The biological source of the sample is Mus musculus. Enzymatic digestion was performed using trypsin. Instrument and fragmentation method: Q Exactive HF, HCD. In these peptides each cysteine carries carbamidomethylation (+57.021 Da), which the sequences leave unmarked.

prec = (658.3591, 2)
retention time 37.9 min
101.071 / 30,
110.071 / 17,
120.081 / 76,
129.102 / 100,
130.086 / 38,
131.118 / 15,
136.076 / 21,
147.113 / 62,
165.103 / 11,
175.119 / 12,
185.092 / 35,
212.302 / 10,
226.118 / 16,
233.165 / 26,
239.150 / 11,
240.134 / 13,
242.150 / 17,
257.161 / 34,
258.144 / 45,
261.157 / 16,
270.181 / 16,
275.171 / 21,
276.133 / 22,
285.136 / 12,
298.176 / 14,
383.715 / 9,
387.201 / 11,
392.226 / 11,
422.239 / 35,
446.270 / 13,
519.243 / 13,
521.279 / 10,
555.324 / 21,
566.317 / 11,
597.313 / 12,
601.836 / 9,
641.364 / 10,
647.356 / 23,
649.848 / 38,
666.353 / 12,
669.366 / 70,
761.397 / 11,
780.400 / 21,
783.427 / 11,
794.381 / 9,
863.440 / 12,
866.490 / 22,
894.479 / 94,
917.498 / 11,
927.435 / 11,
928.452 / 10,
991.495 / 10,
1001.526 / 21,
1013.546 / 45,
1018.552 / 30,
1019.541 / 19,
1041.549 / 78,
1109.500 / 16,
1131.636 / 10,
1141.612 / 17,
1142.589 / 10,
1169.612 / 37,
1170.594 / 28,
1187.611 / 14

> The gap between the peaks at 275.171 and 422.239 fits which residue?
Spacing 147.068 -> phenylalanine (F), residue mass 147.068.

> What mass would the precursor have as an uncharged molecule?
Subtract 1.00728 from the m/z and multiply the result by 2: 1314.704 Da.

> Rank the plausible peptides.
- [Acetyl]-AALTRNPQFQK: 0.99

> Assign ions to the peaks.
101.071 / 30 immonium Q,
110.071 / 17 n/a,
120.081 / 76 immonium F,
129.102 / 100 y1-H2O,
130.086 / 38 y1-NH3,
131.118 / 15 n/a,
136.076 / 21 n/a,
147.113 / 62 y1,
165.103 / 11 n/a,
175.119 / 12 n/a,
185.092 / 35 b2,
212.302 / 10 n/a,
226.118 / 16 internal-PQ,
233.165 / 26 n/a,
239.150 / 11 n/a,
240.134 / 13 n/a,
242.150 / 17 n/a,
257.161 / 34 y2-H2O,
258.144 / 45 y2-NH3,
261.157 / 16 n/a,
270.181 / 16 a3,
275.171 / 21 y2,
276.133 / 22 internal-QF,
285.136 / 12 n/a,
298.176 / 14 b3,
383.715 / 9 b7^2,
387.201 / 11 n/a,
392.226 / 11 n/a,
422.239 / 35 y3,
446.270 / 13 n/a,
519.243 / 13 n/a,
521.279 / 10 b9^2,
555.324 / 21 b5,
566.317 / 11 y9^2,
597.313 / 12 n/a,
601.836 / 9 y10^2,
641.364 / 10 n/a,
647.356 / 23 y5,
649.848 / 38 prec-NH3^2,
666.353 / 12 n/a,
669.366 / 70 b6,
761.397 / 11 y6,
780.400 / 21 n/a,
783.427 / 11 n/a,
794.381 / 9 n/a,
863.440 / 12 n/a,
866.490 / 22 a8,
894.479 / 94 b8,
917.498 / 11 y7,
927.435 / 11 n/a,
928.452 / 10 n/a,
991.495 / 10 n/a,
1001.526 / 21 y8-NH3,
1013.546 / 45 n/a,
1018.552 / 30 y8,
1019.541 / 19 n/a,
1041.549 / 78 b9,
1109.500 / 16 n/a,
1131.636 / 10 y9,
1141.612 / 17 a10,
1142.589 / 10 n/a,
1169.612 / 37 b10,
1170.594 / 28 n/a,
1187.611 / 14 n/a

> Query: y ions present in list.
y1, y2, y3, y5, y6, y7, y8, y9 and y10.

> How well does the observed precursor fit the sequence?
Referenced to the computed m/z of 658.3595, the error is -0.6 ppm.